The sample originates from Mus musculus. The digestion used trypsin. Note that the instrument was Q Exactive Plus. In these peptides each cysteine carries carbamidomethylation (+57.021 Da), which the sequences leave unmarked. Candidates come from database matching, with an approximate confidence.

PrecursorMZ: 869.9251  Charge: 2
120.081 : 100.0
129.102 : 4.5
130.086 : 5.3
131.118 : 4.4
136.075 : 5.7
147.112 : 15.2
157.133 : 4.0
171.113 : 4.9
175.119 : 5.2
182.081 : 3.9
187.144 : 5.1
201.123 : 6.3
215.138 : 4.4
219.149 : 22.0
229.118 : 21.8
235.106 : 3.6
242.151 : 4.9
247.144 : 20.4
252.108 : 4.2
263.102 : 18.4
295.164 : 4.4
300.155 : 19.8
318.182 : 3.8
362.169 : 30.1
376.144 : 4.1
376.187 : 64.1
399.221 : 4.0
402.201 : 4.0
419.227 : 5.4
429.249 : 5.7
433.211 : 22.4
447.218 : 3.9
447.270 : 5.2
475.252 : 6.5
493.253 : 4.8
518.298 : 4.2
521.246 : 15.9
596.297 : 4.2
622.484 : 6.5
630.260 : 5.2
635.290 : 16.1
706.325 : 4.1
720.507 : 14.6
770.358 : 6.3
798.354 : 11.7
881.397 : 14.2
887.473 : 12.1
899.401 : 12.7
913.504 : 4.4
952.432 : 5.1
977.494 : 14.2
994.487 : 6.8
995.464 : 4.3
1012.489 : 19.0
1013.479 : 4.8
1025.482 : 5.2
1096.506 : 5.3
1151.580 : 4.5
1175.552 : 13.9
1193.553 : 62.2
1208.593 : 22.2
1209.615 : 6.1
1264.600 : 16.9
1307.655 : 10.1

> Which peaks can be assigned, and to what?
182.081 y1; 295.164 y2; 1025.482 y9; 1096.506 y10; 1193.553 y11; 1264.600 y12; 229.118 b2; 376.187 b3; 475.252 b4; 1175.552 y11-H2O; 201.123 a2; 171.113 internal-VA; 187.144 internal-TL-CO; 215.138 internal-TL; 219.149 internal-FV-CO; 235.106 internal-DF-CO; 247.144 internal-FV; 252.108 internal-HN; 263.102 internal-DF; 318.182 internal-FVA; 362.169 internal-DFV; 433.211 internal-DFVA; 521.246 internal-PATGGH; 120.081 imm F; 136.075 imm Y

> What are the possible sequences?
LDFVAPATGGHNYTLY
Probability correct: 0.99

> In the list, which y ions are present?
y1, y2, y9, y10, y11 and y12.

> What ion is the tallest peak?
m/z 120.081 = imm F; the immonium ion of phenylalanine.

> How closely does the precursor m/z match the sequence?
Expected m/z 869.9254; deviation -0.3 ppm.